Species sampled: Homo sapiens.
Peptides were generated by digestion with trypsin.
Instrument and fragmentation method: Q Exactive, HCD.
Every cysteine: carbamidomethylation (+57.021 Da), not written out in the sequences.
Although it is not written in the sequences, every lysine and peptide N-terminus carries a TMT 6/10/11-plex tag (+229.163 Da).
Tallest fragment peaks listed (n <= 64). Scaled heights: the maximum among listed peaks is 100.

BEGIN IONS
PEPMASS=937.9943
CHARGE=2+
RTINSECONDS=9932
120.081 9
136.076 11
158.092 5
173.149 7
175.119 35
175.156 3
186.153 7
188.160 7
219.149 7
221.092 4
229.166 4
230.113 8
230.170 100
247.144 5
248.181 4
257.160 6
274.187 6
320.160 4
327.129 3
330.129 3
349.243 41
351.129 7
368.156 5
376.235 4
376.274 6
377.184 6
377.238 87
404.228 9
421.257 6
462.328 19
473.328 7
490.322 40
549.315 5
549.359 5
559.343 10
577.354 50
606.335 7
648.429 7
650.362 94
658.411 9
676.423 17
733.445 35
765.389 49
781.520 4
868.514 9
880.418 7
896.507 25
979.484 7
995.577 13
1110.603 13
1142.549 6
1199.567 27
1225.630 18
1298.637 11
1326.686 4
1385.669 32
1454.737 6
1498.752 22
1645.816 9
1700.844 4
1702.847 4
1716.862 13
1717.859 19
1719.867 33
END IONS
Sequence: FISVGYVDDTQFVR
How sure: firm
Elemental formula: C84[13C]4H132N19[15N]O25
Neutral mass: 1873.974 Da
Residues whose order the peaks leave open: none
Explained peaks:
mz,ion
230.170,whole tag
650.362,y5
377.238,b1
577.354,b3
765.389,y6
349.243,a1
490.322,b2
175.119,y1
733.445,b5
1385.669,y12
1199.567,y10
896.507,b6
1498.752,y13
462.328,a2
1225.630,b9
676.423,b4
1110.603,b8
995.577,b7
136.076,imm(Y)
1298.637,y11
559.343,b3-H2O
868.514,a6
404.228,y3-NH3
658.411,b4-H2O
120.081,imm(F)
230.113,internal-TQ
648.429,a4
979.484,y8
219.149,internal-FV-CO
880.418,y7
257.160,y2-NH3
1454.737,b11
1142.549,y9
377.184,internal-TQF
421.257,y3
274.187,y2
549.315,y4
549.359,a3
247.144,internal-FV
158.092,y1-NH3
1326.686,b10
221.092,internal-GY
320.160,internal-VGY
330.129,internal-VDD